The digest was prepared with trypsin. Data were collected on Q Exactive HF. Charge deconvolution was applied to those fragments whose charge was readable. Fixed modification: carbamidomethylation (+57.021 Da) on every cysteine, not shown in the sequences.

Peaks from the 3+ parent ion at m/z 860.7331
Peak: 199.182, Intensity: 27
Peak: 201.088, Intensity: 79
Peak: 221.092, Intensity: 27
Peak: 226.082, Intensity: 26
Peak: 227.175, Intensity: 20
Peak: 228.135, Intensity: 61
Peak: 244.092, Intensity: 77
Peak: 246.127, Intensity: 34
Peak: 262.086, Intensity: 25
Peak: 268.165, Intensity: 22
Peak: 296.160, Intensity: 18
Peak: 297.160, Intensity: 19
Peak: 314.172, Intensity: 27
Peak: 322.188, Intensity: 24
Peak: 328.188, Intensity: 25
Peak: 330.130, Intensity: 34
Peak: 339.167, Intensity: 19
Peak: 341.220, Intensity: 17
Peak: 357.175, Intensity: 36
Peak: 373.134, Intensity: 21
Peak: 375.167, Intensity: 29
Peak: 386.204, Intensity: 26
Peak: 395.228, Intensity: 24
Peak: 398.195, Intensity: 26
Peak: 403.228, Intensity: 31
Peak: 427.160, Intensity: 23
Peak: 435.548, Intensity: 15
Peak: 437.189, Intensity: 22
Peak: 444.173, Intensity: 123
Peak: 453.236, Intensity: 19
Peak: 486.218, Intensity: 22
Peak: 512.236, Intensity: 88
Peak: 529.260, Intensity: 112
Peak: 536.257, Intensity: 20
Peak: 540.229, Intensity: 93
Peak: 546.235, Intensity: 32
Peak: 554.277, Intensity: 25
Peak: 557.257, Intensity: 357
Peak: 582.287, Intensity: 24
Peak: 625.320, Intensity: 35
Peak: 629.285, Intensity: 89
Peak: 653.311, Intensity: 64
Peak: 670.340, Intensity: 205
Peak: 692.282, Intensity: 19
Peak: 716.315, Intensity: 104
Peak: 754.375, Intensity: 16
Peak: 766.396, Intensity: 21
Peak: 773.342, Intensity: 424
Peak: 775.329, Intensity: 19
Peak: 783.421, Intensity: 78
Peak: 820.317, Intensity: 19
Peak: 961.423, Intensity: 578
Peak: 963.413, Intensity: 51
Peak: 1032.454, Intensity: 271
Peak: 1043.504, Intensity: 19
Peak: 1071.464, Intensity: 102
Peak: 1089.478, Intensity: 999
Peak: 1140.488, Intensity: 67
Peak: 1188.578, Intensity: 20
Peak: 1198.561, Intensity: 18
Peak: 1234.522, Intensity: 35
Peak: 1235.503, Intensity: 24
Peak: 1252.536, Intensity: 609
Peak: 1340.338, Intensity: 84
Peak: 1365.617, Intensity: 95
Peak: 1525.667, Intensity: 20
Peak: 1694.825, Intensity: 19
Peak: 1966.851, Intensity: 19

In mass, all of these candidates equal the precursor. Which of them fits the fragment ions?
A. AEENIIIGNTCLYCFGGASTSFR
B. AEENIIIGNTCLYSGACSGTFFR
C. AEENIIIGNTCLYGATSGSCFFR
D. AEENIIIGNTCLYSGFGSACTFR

Option C: AEENIIIGNTCLYGATSGSCFFR. Count the b and y ions that match: 11 for A, 12 for B, 16 for C and 11 for D.

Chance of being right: 99%
Fragment assignments: 322.188 y2 | 629.285 y4 | 716.315 y5 | 773.342 y6 | 961.423 y8 | 1032.454 y9 | 1089.478 y10 | 1252.536 y11 | 1365.617 y12 | 1525.667 y13 | 201.088 b2 | 330.130 b3 | 444.173 b4 | 557.257 b5 | 670.340 b6 | 783.421 b7 | 1071.464 y10-H2O | 1234.522 y11-H2O | 1235.503 y11-NH3 | 540.229 b5-NH3 | 653.311 b6-NH3 | 766.396 b7-NH3 | 1198.561 b11-NH3 | 529.260 a5 | 199.182 int II-CO | 221.092 int YG | 226.082 int EN-H2O | 227.175 int II | 228.135 int NI | 244.092 int EN | 262.086 int TC | 339.167 int ENI-H2O | 341.220 int NII | 357.175 int ENI | 373.134 int EEN | 375.167 int TCL | 386.204 int IGNT | 486.218 int EENI